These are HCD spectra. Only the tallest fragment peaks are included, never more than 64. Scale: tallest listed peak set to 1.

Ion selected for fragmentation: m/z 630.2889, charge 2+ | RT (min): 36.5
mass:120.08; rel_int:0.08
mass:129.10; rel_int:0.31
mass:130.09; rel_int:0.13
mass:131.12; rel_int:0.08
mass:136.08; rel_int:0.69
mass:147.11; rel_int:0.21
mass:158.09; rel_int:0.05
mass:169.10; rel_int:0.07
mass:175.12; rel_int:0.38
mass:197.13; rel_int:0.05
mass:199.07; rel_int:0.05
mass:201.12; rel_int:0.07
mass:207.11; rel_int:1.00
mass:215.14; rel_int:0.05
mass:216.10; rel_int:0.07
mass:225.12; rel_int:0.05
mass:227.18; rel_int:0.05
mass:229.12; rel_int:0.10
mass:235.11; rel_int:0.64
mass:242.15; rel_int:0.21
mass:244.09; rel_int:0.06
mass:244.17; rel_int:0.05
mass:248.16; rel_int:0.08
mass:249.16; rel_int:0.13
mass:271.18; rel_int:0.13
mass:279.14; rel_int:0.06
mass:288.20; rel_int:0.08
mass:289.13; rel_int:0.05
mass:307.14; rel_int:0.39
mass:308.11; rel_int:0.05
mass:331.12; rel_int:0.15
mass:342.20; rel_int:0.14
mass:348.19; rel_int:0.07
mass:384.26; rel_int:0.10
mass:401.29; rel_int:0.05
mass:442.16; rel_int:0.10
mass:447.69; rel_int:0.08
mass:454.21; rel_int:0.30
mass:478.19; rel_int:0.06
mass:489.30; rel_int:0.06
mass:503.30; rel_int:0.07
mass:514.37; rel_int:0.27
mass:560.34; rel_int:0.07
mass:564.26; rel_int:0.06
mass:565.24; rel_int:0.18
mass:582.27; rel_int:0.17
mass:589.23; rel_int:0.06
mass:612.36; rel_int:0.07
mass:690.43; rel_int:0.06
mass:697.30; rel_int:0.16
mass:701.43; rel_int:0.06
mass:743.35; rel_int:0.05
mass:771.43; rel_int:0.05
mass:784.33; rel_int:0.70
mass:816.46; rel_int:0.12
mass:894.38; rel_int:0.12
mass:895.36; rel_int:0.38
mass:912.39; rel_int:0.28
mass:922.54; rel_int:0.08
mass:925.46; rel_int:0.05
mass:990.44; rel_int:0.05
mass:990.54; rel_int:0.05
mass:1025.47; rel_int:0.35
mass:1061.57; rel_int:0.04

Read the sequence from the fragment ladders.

Precursor m/z = 630.2889, charge = 2+, neutral mass = 1258.563 Da.

The y-ion series, read from the C-terminus, with a start of 19.018 (water plus a proton):
y1 147.11: +128.09 = K
y2 307.14: +160.03 = C(+57.02)
y3 454.21: +147.07 = F
y4 582.27: +128.06 = Q
y5 697.30: +115.03 = D
y6 784.33: +87.03 = S
y7 912.39: +128.06 = Q
y8 1025.47: +113.08 = L/I
End of the y ladder to MH+: 234.10 = possibly A + Y, or F + S, or H + P

b ions in order from the N-terminus, measured from a proton (1.007):
b2 235.11: +234.10 = possibly A + Y, or F + S, or H + P
b3 348.19: +113.08 = L/I

These steps get as far as [234.10 Da]LQSDQFC(+57.02)K, leaving the gaps open. Read L as L or I.

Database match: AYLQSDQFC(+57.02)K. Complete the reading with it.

AY weighs 234.100, for the gap of 234.10.
The whole peptide comes to 1258.565 Da, against 1258.563 measured.

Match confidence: 99%
Peak labels: y1 147.11, y2 307.14, y3 454.21, y4 582.27, y5 697.30, y6 784.33, y7 912.39, y8 1025.47, b2 235.11, b3 348.19, y1-H2O 129.10, y1-NH3 130.09, y2-H2O 289.13, y4-H2O 564.26, y4-NH3 565.24, y7-H2O 894.38, y7-NH3 895.36, y7-H2O²⁺ 447.69, a2 207.11, int(QS) 216.10, int(LQ) 242.15, int(DQ) 244.09, int(FC(+57.02)) 308.11, int(QSD) 331.12, int(SDQF) 478.19, immonium F 120.08, immonium Y 136.08